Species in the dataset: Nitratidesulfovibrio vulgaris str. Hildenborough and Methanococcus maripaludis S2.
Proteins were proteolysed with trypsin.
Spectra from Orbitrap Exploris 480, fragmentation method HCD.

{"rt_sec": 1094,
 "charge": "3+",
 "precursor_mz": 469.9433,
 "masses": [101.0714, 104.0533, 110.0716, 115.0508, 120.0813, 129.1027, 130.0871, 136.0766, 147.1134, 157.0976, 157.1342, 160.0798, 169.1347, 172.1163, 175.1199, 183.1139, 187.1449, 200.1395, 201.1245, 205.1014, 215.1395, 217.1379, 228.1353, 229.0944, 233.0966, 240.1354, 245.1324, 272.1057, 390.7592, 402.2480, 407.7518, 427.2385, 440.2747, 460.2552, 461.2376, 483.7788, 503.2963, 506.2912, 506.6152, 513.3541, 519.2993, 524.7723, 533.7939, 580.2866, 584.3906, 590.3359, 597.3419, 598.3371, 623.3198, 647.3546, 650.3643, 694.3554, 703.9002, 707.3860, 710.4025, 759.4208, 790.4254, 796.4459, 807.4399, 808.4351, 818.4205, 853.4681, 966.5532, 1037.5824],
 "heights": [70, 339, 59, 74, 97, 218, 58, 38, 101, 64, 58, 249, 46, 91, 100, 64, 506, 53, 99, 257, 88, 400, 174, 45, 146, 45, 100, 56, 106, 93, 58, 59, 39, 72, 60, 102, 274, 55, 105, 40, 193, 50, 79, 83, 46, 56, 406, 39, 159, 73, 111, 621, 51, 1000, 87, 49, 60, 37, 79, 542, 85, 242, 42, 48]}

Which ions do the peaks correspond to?
147.11: y1 | 440.27: y3 | 796.45: y6 | 853.47: y7 | 427.24: y7 2+ | 966.55: y8 | 483.78: y8 2+ | 1037.58: y9 | 519.30: y9 2+ | 597.34: y11 2+ | 215.14: b2 | 129.10: y1-H2O | 130.09: y1-NH3 | 187.14: a2 | 228.14: internal-GVA | 110.07: immonium H

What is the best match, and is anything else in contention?
TLGVAIGNELHRK, probability 99%
Another precursor seems to contribute: MTGFTVQR, charge 2, m/z 470.24; its peaks: 175.12: y1 | 233.10: b2 | 402.25: y3 | 503.30: y4 | 650.36: y5 | 707.39: y6 | 808.44: y7